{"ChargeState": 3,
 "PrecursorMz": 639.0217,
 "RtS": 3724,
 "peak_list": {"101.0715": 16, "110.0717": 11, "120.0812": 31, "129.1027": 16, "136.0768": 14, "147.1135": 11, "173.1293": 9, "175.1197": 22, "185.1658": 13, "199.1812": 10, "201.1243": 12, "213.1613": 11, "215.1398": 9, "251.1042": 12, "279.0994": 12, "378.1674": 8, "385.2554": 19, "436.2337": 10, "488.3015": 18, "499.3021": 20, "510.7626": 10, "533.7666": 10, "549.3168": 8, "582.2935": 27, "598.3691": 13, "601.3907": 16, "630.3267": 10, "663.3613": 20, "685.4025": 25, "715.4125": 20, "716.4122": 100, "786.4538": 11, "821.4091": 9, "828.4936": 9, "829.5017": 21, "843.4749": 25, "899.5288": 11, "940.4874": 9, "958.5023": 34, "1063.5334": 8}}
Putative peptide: RIAFLDLQDGTSVNPLR
Est. probability: 99%
Not ruled out: nothing close
PTMs: none | Molecular formula: C84H139N25O26 | Precursor mass error: +5.7 ppm | Cleavages seen: 12 of 16 | Protein match: Asparagine--tRNA ligase, mitochondrial (SLM5, P25345) | Taxon: Saccharomyces cerevisiae | Order taken from the database: R1-F4, P15-L16
Marked peaks:
  101.07 immonium Q
  120.08 immonium F
  175.12 y1
  385.26 y3
  488.30 b4
  499.30 y4
  598.37 y5
  601.39 b5
  685.40 y6
  716.41 b6
  786.45 y7
  829.50 b7
  843.47 y8
  940.49 y9-H2O
  958.50 y9

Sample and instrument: Species: Saccharomyces cerevisiae. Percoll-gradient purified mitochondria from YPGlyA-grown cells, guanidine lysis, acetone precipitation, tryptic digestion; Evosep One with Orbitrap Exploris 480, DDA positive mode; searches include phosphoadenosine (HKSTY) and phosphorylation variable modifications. Sample details: material: mitochondria; genotype: fmp40 deletion; method: Orbitrap Exploris 480, DDA positive mode. Digestion enzyme: trypsin. The peptide ions were fragmented by HCD.